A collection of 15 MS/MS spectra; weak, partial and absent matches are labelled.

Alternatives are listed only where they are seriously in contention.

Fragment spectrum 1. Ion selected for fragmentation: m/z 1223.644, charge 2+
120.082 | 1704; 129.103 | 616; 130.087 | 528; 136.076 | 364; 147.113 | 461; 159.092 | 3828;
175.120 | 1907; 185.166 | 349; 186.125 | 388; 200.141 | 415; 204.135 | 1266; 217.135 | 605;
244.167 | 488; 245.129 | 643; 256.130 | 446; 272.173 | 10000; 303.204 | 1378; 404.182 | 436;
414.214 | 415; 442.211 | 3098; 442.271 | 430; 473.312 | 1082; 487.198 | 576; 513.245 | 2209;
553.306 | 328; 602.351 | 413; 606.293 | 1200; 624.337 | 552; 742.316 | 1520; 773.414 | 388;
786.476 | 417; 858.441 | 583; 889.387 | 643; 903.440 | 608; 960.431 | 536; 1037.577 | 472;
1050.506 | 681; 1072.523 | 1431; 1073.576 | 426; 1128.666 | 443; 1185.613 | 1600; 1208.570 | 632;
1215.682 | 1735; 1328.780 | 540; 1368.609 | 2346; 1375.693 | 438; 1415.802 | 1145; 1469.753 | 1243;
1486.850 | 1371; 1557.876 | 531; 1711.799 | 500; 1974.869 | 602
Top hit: [+27.9949]-NIWANDFAASLSTLQALEGIVGK
Confidence: 90%
Assignments:
ion	m/z
y(1)	147.113
y(2)	204.135
y(3)	303.204
y(5)	473.312
y(6)	602.351
y(8)	786.476
y(11)	1128.666
y(12)	1215.682
y(13)	1328.780
y(14)	1415.802
y(15)	1486.850
y(16)	1557.876
b(2)	256.130
b(3)	442.211
b(4)	513.245
b(6)	742.316
b(7)	889.387
b(8)	960.431
y(1)-18	129.103
y(1)-17	130.087
y(2)-18	186.125
a(3)	414.214
WAND internal	487.198
Imm-F	120.082
Imm-W	159.092

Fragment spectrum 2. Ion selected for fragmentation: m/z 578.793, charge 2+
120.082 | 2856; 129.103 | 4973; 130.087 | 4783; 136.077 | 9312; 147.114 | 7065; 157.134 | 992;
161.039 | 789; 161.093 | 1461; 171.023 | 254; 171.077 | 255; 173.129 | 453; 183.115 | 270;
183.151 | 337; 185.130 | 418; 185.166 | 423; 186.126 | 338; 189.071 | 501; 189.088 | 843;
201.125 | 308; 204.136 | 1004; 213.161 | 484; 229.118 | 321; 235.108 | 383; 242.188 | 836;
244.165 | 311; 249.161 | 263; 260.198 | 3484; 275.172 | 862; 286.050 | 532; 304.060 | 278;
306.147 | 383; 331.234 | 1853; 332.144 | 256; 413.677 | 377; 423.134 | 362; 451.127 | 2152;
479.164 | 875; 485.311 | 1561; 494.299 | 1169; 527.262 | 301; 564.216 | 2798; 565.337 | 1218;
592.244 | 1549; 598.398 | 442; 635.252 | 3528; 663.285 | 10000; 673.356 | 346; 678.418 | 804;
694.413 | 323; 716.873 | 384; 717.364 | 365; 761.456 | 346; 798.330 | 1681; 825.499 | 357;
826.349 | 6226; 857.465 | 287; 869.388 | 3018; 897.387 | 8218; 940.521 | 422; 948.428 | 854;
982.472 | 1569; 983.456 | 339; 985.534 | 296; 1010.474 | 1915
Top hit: M[+15.9949]S[-18.0106]DFLAYALK
Confidence: 85%
Competing matches: something unlisted [15%]
Assignments:
ion	m/z
y(1)	147.114
y(2)	260.198
y(3)	331.234
y(4)	494.299
y(5)	565.337
y(6)	678.418
y(7)	825.499
y(8)	940.521
b(4)	479.164
b(5)	592.244
b(6)	663.285
b(7)	826.349
b(8)	897.387
b(9)	1010.474
y(1)-18	129.103
y(1)-17	130.087
y(2)-18	242.188
a(2)	189.071
a(8)	869.388
a(9)	982.472
LA-28 internal	157.134
LA internal	185.130
AY internal	235.108
AYA internal	306.147
Imm-F	120.082
Imm-Y	136.077

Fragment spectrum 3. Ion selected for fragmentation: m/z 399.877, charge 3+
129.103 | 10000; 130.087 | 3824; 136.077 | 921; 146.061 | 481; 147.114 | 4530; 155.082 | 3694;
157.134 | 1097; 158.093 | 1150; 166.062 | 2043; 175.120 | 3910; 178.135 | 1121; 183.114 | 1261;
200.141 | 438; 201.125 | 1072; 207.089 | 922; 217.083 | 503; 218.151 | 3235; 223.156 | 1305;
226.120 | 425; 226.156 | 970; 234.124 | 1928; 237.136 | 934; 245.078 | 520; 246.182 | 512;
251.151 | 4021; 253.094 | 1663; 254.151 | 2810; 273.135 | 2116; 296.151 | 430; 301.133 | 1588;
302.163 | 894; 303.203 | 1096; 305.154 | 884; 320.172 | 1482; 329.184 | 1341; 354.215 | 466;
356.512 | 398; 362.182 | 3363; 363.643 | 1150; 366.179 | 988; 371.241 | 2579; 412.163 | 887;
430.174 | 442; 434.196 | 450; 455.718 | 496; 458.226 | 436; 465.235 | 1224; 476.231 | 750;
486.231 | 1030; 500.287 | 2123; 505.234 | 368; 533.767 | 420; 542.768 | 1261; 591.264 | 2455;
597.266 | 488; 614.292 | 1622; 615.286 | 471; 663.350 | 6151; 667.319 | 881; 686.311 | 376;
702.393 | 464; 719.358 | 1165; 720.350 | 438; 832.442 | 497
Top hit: LHS[+27.9949]IKDEEAK
Confidence: 90%
Assignments:
ion	m/z
y(1)	147.114
y(2)	218.151
y(4)	476.231
y(5)	591.264
y(6)	719.358
y(7)	832.442
y(9)(2+)	542.768
y(9)(3+)	362.182
b(2)	251.151
b(3)	366.179
y(1)-18	129.103
y(1)-17	130.087
y(2)-18	200.141
y(2)-17	201.125
y(3)-18	329.184
y(4)-18	458.226
y(8)-18(2+)	465.235
y(9)-18(2+)	533.767
a(2)	223.156

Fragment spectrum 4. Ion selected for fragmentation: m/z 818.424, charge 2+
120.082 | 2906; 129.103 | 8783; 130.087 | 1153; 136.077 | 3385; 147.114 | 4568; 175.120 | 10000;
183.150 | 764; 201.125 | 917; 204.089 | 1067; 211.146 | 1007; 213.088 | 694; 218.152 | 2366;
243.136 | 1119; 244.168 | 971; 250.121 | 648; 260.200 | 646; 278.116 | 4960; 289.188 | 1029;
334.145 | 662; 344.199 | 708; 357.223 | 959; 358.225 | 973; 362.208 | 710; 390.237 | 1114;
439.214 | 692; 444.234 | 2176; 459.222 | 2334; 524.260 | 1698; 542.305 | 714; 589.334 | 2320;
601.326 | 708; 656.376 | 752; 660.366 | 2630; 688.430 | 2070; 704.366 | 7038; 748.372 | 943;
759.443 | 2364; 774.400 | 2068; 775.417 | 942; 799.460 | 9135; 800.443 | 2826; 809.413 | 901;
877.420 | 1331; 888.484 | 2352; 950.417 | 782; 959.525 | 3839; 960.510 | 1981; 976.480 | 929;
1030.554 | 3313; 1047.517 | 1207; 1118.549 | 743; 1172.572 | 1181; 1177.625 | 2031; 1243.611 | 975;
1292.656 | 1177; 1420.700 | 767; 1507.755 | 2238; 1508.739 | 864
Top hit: KSQDFAAEVAAQTAAK
Confidence: 99%
Assignments:
ion	m/z
y(1)	147.114
y(2)	218.152
y(3)	289.188
y(4)	390.237
y(6)	589.334
y(7)	660.366
y(8)	759.443
y(9)	888.484
y(10)	959.525
y(11)	1030.554
y(12)	1177.625
y(13)	1292.656
y(14)	1420.700
y(15)	1507.755
b(3)	344.199
b(4)	459.222
b(7)	748.372
b(8)	877.420
b(8)(2+)	439.214
b(9)	976.480
b(10)	1047.517
b(10)(2+)	524.260
b(11)	1118.549
y(1)-18	129.103
y(1)-17	130.087
y(2)-17	201.125
prec-18(2+)	809.413
Imm-F	120.082

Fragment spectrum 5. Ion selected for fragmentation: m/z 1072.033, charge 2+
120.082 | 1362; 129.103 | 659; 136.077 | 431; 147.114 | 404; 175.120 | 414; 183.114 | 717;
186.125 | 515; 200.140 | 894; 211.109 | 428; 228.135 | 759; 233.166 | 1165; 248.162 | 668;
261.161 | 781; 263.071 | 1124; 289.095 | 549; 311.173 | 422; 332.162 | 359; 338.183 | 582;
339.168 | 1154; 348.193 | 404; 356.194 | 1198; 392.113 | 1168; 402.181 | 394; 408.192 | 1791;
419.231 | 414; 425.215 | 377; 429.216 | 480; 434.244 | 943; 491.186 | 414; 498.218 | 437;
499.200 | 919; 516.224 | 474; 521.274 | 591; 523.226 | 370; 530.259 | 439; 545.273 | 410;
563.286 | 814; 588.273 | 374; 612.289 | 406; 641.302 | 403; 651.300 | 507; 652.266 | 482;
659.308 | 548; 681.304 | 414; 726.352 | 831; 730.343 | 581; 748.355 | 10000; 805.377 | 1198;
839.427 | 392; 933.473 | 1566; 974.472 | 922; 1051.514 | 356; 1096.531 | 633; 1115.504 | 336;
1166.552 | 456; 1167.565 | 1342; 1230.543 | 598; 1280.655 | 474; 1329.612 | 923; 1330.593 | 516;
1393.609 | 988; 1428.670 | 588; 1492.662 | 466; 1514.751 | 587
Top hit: QVQC[+57.0215]ISFIAYK[+57.0215]PPSFTEA
Confidence: 75%
Competing matches: something unlisted [25%]
Assignments:
ion	m/z
y(6)	651.300
y(7)	748.355
y(8)	933.473
y(9)	1096.531
y(10)	1167.565
y(11)	1280.655
y(13)	1514.751
b(2)	228.135
b(3)	356.194
b(4)	516.224
y(7)-18	730.343
b(2)-17	211.109
b(3)-18	338.183
b(3)-17	339.168
b(4)-18	498.218
b(4)-17	499.200
b(5)-17	612.289
a(2)	200.140
FI-28 internal	233.166
FI internal	261.161
QC[+57.0215] internal	289.095
PSF internal	332.162
ISF internal	348.193
QC[+57.0215]I internal	402.181
SFIA internal	419.231
PPSF internal	429.216
PPSFT internal	530.259
PPSFTE internal	659.308
Imm-F	120.082
Imm-Y	136.077

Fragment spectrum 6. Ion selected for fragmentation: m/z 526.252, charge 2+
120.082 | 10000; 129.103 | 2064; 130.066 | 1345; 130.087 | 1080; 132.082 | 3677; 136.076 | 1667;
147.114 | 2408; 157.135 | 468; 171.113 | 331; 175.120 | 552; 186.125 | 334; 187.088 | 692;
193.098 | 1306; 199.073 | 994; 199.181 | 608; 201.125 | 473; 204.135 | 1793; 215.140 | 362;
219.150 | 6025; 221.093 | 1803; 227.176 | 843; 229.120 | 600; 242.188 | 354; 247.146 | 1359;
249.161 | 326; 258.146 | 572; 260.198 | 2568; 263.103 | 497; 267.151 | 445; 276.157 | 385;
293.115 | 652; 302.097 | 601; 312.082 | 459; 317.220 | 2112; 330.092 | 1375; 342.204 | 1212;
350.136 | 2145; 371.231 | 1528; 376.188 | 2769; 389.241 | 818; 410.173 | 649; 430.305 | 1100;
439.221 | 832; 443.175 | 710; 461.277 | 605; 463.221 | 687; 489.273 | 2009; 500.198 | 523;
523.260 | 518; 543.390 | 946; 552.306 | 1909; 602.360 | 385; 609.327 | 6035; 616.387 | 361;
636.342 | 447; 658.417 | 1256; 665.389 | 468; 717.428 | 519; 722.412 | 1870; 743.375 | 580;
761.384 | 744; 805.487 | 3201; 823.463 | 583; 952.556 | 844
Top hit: C[+39.9949]WLGYELK
Confidence: 75%
Competing matches: something unlisted [25%]
Assignments:
ion	m/z
y(1)	147.114
y(2)	260.198
y(3)	389.241
y(4)	552.306
y(5)	609.327
y(6)	722.412
b(2)	330.092
b(3)	443.175
b(4)	500.198
y(1)-18	129.103
y(1)-17	130.087
y(2)-18	242.188
y(3)-18	371.231
b(2)-18	312.082
a(2)	302.097
GYE internal	350.136
LGYE internal	463.221
Imm-Y	136.076

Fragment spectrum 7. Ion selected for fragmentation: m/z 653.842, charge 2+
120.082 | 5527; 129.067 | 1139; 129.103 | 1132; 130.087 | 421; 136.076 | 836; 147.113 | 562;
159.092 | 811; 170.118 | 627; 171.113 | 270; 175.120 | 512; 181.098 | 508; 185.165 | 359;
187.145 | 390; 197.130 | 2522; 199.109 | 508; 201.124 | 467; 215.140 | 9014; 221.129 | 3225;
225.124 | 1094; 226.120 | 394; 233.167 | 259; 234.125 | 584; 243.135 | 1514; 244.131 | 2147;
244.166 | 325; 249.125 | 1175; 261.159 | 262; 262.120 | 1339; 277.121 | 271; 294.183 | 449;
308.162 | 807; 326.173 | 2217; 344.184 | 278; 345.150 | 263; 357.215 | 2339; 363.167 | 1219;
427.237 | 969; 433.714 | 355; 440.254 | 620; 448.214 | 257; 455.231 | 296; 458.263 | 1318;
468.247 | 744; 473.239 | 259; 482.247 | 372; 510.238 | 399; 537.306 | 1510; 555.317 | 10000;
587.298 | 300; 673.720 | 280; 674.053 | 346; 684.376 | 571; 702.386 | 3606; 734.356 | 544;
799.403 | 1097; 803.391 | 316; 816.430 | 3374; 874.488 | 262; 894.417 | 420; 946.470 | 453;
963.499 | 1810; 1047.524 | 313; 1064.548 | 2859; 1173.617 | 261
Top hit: EITFNFPTID[-18.0106]K
Confidence: 90%
Assignments:
ion	m/z
y(1)	147.113
y(2)	244.131
y(3)	357.215
y(4)	458.263
y(5)	555.317
y(6)	702.386
y(7)	816.430
y(8)	963.499
y(9)	1064.548
b(2)	243.135
b(3)	344.184
y(1)-18	129.103
y(1)-17	130.087
y(2)-18	226.120
y(4)-18	440.254
y(5)-18	537.306
y(6)-18	684.376
y(7)-17	799.403
y(8)-17	946.470
y(9)-17	1047.524
b(2)-18	225.124
b(3)-18	326.173
b(4)-18	473.239
b(6)-18	734.356
a(2)	215.140
PT-28 internal	171.113
PT-18 internal	181.098
PT internal	199.109
TF-28 internal	221.129
FN-28 internal	234.125
TF internal	249.125
FN internal	262.120
TFN internal	363.167
TFNF internal	510.238
Imm-F	120.082

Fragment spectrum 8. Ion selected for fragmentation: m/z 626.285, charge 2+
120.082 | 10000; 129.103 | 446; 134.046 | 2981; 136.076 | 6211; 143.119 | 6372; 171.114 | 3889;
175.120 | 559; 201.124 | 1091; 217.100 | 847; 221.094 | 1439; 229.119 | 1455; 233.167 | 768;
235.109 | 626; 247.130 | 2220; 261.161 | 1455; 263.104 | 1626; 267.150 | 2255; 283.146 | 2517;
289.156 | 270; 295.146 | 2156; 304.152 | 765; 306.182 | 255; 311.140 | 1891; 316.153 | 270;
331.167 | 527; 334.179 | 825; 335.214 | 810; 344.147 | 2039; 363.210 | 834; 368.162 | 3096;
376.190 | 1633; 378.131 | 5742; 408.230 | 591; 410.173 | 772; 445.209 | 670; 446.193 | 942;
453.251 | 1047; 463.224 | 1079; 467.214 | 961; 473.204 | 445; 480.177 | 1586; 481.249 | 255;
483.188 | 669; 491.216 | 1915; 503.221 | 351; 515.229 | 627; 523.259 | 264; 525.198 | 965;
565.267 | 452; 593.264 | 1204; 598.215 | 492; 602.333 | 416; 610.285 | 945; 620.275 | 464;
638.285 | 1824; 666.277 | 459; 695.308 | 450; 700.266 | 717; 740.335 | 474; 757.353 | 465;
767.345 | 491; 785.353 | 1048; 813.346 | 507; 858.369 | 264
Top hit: FDDLFFYGID
Confidence: 99%
Assignments:
ion	m/z
y(1)	134.046
y(2)	247.130
y(3)	304.152
y(4)	467.214
b(2)	263.104
b(3)	378.131
b(4)	491.216
b(5)	638.285
b(6)	785.353
y(2)-18	229.119
b(4)-18	473.204
b(5)-18	620.275
b(6)-18	767.345
a(2)	235.109
a(4)	463.224
GI-28 internal	143.119
GI internal	171.114
YG internal	221.094
LF-28 internal	233.167
LF internal	261.161
FF-28 internal	267.150
FY-28 internal	283.146
FF internal	295.146
FY internal	311.140
YGI internal	334.179
DDL internal	344.147
FYG internal	368.162
DLF internal	376.190
LFF internal	408.230
FYGI internal	481.249
FFYG internal	515.229
DLFF internal	523.259
Imm-F	120.082
Imm-Y	136.076

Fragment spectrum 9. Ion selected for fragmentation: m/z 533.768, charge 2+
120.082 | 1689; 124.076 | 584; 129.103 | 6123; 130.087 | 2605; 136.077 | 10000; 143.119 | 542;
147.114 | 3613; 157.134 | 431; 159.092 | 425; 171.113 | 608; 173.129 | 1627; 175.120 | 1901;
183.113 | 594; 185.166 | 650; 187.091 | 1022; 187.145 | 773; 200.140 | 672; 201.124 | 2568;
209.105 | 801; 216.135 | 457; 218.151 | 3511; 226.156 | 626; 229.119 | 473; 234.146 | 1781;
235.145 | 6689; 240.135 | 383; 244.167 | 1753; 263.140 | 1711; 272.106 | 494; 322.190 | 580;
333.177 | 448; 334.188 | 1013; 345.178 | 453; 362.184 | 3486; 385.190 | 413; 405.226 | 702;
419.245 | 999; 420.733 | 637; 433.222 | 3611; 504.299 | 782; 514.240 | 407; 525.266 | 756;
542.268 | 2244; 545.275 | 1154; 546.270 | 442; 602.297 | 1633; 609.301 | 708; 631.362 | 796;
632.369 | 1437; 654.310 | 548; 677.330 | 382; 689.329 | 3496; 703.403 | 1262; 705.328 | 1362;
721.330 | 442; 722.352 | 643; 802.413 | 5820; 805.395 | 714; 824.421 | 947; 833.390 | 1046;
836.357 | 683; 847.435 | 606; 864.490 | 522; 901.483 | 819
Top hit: unknown

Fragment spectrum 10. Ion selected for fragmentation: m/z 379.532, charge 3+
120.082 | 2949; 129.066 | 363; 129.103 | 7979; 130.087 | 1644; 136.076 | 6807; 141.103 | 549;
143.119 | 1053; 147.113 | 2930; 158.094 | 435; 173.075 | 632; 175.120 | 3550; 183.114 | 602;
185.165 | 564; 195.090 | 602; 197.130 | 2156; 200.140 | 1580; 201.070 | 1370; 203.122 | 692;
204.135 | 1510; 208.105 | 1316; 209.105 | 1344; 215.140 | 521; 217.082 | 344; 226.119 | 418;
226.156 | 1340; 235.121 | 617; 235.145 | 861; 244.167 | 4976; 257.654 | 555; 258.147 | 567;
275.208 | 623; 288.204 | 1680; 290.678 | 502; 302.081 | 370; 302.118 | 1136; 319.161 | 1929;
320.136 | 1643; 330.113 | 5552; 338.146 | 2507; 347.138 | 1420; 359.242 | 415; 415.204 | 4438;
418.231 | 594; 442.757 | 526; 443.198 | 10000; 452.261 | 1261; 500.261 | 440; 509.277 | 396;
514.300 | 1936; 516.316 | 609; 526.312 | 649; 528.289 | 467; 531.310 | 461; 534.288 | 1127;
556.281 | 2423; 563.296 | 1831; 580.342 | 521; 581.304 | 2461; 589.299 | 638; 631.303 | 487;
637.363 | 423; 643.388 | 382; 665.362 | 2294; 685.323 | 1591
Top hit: M[+15.9949]AE[-18.0106]ILEAHPK
Confidence: 65%
Competing matches: something unlisted [35%]
Assignments:
ion	m/z
y(1)	147.113
y(2)	244.167
y(4)	452.261
y(5)	581.304
b(3)	330.113
b(4)	443.198
b(5)	556.281
b(6)	685.323
y(1)-18	129.103
y(1)-17	130.087
y(2)-18	226.156
y(5)-18	563.296
b(2)-18	201.070
a(3)	302.118
a(4)	415.204
a(5)	528.289
EAH-18 internal	320.136
EAH internal	338.146

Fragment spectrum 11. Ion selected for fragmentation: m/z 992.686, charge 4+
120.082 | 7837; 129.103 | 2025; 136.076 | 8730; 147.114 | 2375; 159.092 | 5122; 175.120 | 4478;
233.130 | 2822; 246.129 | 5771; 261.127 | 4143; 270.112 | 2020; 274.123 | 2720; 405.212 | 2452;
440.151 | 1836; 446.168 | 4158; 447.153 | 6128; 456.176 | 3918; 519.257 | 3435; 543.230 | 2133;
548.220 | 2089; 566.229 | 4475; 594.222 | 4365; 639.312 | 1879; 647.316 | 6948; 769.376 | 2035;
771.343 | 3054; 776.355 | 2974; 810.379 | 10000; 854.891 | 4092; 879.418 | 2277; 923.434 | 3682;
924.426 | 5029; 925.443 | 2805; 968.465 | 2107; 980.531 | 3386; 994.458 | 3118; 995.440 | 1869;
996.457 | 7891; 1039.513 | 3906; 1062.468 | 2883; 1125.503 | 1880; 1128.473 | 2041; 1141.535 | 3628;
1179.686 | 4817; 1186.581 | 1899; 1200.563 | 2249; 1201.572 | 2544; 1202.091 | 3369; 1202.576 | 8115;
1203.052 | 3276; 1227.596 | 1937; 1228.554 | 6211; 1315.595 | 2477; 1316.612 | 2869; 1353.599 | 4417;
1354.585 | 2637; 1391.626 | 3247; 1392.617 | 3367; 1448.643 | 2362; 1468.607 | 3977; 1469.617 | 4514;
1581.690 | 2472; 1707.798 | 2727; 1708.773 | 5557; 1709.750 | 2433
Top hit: AGAPVDQTIDAFSEYM[+15.9949]EPGDC[+57.0215]IIDGGNEWYQNTER picked at isotope +3
Confidence: 85%
Competing matches: something unlisted [15%]
Assignments:
ion	m/z
y(1)	175.120
y(3)	405.212
y(4)	519.257
y(5)	647.316
y(6)	810.379
y(7)	996.457
y(8)	1125.503
y(11)	1353.599
y(12)	1468.607
y(13)	1581.690
y(18)(2+)	1062.468
b(7)	639.312
b(10)	968.465
b(11)	1039.513
b(12)	1186.581
PGD internal	270.112
EYM[+15.9949] internal	440.151
PGDC[+57.0215]I internal	543.230
Imm-F	120.082
Imm-Y	136.076
Imm-W	159.092
y(12) 13C	1469.617

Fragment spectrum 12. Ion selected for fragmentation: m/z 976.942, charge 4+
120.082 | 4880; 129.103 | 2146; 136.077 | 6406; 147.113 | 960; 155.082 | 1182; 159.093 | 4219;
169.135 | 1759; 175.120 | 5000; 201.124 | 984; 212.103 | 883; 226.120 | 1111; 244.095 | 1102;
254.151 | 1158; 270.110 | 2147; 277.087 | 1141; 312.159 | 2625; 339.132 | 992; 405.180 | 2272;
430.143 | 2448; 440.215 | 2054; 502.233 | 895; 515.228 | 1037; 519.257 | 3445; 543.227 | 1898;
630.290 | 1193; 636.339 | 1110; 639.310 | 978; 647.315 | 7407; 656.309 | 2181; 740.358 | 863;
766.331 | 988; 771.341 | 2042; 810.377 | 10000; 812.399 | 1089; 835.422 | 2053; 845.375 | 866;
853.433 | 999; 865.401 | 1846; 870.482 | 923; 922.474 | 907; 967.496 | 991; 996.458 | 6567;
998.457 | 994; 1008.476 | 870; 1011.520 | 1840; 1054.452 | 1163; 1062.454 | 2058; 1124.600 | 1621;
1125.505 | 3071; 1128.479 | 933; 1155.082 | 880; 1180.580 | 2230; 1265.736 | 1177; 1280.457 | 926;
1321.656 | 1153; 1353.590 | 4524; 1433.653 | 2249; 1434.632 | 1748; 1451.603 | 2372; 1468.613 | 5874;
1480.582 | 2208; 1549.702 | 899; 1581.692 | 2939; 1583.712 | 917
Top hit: AGAPVDQTISALSEYM[+15.9949]EPGDC[+57.0215]IIDGGNEWYQNTER picked at isotope +2
Confidence: 85%
Competing matches: something unlisted [15%]
Assignments:
ion	m/z
y(1)	175.120
y(4)	519.257
y(5)	647.315
y(6)	810.377
y(7)	996.458
y(8)	1125.505
y(11)	1353.590
y(12)	1468.613
y(13)	1581.692
y(18)(2+)	1062.454
b(7)	639.310
b(8)	740.358
b(9)	853.433
b(11)	1011.520
b(12)	1124.600
y(4)-17	502.233
y(5)-17	630.290
y(12)-17	1451.603
b(9)-18	835.422
b(10)-18	922.474
PG internal	155.082
IS internal	201.124
GAP internal	226.120
DQ internal	244.095
PGD internal	270.110
M[+15.9949]E internal	277.087
PVD internal	312.159
PGDC[+57.0215] internal	430.143
PVDQ internal	440.215
PGDC[+57.0215]I internal	543.227
PGDC[+57.0215]II internal	656.309
Imm-Y	136.077
Imm-W	159.093

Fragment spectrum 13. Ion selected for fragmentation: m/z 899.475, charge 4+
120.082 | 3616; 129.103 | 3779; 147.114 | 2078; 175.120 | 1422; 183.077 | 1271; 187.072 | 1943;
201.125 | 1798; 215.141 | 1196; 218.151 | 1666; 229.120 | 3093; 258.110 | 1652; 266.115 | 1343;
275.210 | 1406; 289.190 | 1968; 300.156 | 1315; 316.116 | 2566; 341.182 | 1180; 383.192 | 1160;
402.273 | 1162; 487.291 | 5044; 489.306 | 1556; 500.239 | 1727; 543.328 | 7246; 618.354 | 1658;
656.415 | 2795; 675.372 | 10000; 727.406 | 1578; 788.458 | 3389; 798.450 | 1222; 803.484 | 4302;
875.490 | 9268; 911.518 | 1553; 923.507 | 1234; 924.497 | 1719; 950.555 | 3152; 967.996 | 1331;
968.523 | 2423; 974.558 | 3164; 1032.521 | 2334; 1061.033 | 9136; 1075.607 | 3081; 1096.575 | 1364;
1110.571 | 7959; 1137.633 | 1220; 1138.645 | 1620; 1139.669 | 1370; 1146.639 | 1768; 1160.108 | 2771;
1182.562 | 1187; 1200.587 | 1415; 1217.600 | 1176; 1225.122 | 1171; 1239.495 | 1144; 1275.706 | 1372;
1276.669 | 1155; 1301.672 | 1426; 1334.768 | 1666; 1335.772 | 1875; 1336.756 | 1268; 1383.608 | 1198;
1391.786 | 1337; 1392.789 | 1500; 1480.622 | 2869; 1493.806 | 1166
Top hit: LKGEEAVALGIVDSAAHDSAEGVVEATVSLGESLAAK picked at isotope +1
Confidence: 99%
Assignments:
ion	m/z
y(1)	147.114
y(2)	218.151
y(3)	289.190
y(4)	402.273
y(5)	489.306
y(6)	618.354
y(7)	675.372
y(8)	788.458
y(9)	875.490
y(10)	974.558
y(11)	1075.607
y(12)	1146.639
y(13)	1275.706
b(7)	727.406
b(8)	798.450
b(9)	911.518
b(20)(2+)	967.996
b(21)(2+)	1032.521
b(22)(2+)	1061.033
b(23)(2+)	1110.571
b(24)(2+)	1160.108
y(1)-18	129.103
y(2)-17	201.125
b(27)-18(2+)	1301.672
GE internal	187.072
VE internal	229.120
AEG internal	258.110
EAV internal	300.156
GEE internal	316.116

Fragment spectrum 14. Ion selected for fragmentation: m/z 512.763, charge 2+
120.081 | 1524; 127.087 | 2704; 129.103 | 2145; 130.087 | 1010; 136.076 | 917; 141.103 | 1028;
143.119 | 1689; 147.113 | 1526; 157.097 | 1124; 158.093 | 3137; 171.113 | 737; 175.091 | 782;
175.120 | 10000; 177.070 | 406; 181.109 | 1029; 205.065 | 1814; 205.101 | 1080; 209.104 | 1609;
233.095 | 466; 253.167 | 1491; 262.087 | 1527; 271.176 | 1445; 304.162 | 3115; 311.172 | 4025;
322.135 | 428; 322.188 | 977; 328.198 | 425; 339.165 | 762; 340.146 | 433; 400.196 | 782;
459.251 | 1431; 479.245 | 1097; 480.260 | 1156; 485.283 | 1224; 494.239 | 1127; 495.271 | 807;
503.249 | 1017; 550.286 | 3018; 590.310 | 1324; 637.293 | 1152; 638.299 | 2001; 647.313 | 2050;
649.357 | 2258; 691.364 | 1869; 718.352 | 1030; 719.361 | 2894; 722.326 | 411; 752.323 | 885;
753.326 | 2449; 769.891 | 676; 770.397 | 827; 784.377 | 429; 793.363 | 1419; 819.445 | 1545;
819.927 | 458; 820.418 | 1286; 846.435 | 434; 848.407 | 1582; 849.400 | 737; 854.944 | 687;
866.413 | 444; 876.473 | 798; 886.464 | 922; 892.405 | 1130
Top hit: M[+15.9949]GGLVASSGTK picked at isotope +1
Confidence: 99%
Assignments:
ion	m/z
y(1)	147.113
y(5)	479.245
y(6)	550.286
y(7)	649.357
y(9)	819.445
y(10)	876.473
b(2)	205.065
b(3)	262.087
y(1)-18	129.103
y(1)-17	130.087
b(4)-64	311.172
a(2)	177.070
prec-64(2+)	480.260
prec-18(2+)	503.249

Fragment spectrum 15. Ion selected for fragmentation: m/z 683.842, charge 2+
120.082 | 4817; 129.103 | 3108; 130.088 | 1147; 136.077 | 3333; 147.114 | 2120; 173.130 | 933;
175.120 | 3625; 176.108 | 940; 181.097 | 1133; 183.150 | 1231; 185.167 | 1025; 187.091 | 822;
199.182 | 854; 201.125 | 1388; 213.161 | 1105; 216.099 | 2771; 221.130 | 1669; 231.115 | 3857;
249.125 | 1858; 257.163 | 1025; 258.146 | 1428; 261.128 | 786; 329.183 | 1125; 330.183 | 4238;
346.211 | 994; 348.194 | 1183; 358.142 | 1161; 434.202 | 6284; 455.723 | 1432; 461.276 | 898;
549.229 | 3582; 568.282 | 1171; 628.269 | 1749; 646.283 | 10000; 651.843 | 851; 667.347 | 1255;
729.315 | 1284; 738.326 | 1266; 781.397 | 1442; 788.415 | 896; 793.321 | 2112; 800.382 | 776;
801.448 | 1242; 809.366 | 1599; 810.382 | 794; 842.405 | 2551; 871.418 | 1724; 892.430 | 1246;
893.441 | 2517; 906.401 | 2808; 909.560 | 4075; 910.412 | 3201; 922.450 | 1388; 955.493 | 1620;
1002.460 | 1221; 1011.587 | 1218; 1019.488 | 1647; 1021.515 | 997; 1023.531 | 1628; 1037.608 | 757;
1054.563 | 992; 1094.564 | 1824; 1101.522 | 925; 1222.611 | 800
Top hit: FTVLLM[+15.9949]PN[+0.9840]GSDR
Confidence: 99%
Assignments:
ion	m/z
y(1)	175.120
y(4)	434.202
y(5)	549.229
y(6)	646.283
y(7)	793.321
y(8)	906.401
y(9)	1019.488
b(2)	249.125
b(3)	348.194
b(4)	461.276
y(6)-18	628.269
y(8)-64	842.405
y(9)-64	955.493
y(9)-17	1002.460
y(10)-64	1054.563
y(10)-17	1101.522
b(2)-18	231.115
b(3)-18	330.183
a(2)	221.130
prec-64(2+)	651.843
TV-28 internal	173.130
VL-28 internal	185.167
TV internal	201.125
VL internal	213.161
LM[+15.9949] internal	261.128
Imm-F	120.082

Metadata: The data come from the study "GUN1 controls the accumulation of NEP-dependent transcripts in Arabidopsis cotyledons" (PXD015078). The sample was obtained from Arabidopsis thaliana. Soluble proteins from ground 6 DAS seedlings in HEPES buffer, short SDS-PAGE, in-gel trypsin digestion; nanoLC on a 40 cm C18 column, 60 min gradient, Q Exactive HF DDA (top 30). The digesting enzyme was trypsin.